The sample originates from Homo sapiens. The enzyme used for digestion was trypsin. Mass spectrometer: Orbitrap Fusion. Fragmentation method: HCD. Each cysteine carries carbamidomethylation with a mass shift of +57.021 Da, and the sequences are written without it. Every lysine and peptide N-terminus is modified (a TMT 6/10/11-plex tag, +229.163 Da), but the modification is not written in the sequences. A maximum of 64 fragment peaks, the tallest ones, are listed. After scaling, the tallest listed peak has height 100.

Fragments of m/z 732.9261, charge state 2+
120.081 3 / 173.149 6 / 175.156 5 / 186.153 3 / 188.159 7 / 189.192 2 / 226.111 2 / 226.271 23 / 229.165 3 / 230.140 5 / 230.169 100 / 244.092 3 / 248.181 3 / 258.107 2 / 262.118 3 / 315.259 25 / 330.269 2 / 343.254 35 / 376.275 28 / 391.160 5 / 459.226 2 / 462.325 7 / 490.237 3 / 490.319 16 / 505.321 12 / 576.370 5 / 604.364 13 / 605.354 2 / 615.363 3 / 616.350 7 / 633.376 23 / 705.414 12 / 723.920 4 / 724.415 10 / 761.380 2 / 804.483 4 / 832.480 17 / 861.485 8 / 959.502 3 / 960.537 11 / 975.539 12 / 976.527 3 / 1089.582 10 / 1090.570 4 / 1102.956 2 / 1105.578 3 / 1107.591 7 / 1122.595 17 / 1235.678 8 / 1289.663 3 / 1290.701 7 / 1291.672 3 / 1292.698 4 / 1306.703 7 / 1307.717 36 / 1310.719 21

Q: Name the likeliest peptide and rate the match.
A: LFNEVQEK
Match probability: 99%
Could also be: none

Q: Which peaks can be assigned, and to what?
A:
Imm-F: 120.08
cleaved tag: 230.17
internal NE: 244.09
internal QE: 258.11
internal FN: 262.12
a1: 315.26
b1: 343.25
y1: 376.28
internal FNE: 391.16
a2: 462.33
b2: 490.32
y2: 505.32
a3: 576.37
b3: 604.36
y3-H2O: 615.36
y3-NH3: 616.35
y3: 633.38
p-H2O++: 723.92
p-NH3++: 724.42
a5: 804.48
b5: 832.48
y5: 861.49
b6: 960.54
y6: 975.54
b7: 1089.58
y7-NH3: 1105.58
y7: 1122.60

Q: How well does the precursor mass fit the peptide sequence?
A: The m/z calculates to 732.9268, so the error is -0.9 ppm.

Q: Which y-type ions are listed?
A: y1, y2, y3, y5, y6 and y7.

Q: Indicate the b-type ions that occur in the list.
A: b1, b2, b3, b5, b6 and b7.